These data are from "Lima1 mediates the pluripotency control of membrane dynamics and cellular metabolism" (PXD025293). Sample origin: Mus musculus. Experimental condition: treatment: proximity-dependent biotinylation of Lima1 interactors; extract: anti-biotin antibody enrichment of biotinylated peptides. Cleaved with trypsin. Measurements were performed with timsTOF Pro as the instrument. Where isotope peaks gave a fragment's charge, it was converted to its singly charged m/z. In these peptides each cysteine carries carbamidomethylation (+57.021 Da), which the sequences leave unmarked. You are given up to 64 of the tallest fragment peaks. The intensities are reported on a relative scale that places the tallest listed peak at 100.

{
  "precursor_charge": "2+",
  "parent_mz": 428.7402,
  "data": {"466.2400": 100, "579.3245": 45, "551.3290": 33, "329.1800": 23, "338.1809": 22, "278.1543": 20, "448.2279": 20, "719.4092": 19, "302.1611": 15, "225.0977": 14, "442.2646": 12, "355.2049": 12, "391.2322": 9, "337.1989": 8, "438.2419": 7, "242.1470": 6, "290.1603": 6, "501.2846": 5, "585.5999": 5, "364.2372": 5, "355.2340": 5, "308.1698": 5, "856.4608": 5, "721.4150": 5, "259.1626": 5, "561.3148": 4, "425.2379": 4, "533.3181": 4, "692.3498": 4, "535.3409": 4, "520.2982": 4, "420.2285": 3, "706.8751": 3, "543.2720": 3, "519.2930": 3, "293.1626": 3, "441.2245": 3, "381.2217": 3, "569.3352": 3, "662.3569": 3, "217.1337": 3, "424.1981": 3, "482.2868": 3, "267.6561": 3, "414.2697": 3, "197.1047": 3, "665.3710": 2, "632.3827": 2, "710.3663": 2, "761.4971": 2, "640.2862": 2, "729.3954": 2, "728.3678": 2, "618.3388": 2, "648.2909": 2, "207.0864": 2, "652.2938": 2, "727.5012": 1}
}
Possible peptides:
- HSIQIMK, 99%
Modified residues: none
Formula: C37H65N11O10S
Calculated mass: 855.4637 Da
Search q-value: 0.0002
Organism: Mus musculus
Termini: one end was not made by the enzyme
Order not shown by the fragments: none
Peak identities: 197.1047 a2, 207.0864 b2-18, 225.0977 b2, 242.1470 int(IQ), 278.1543 y2, 290.1603 b5(2+), 329.1800 int(SIQ), 338.1809 b3, 355.2340 int(IQI), 391.2322 y3, 420.2285 precursor-17(2+), 438.2419 a4, 442.2646 int(SIQI), 448.2279 b4-18, 466.2400 b4, 501.2846 y4-18, 519.2930 y4, 551.3290 a5, 561.3148 b5-18, 579.3245 b5, 632.3827 y5, 692.3498 b6-18, 710.3663 b6, 719.4092 y6